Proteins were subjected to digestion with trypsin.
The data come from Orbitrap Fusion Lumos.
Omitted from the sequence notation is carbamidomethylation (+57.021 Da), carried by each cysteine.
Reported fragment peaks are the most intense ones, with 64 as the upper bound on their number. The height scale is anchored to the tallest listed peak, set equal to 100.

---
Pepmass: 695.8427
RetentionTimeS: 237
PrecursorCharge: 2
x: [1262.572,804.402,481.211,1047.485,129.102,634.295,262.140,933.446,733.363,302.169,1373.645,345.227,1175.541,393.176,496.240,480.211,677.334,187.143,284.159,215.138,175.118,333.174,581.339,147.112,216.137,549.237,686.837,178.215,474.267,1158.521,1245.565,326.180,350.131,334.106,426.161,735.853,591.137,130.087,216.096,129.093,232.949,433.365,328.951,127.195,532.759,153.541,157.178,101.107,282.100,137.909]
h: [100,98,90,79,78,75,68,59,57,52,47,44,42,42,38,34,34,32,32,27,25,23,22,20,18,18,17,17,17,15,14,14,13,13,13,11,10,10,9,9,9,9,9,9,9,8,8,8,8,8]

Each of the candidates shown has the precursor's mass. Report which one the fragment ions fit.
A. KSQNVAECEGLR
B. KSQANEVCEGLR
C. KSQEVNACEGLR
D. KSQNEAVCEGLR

Best fit: D
b and y ions that find a matching peak: 9 for A, 9 for B, 8 for C and 11 for D.

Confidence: 99%
Marked peaks:
a1: 101.107
y1: 175.118
int. SQ: 216.096
b2: 216.137
b3-H2O: 326.180
y3: 345.227
y4: 474.267
y5: 634.295
prec-H2O++: 686.837
y6: 733.363
y7: 804.402
y8: 933.446
y9: 1047.485
y10-NH3: 1158.521
y10: 1175.541
y11-NH3: 1245.565
y11: 1262.572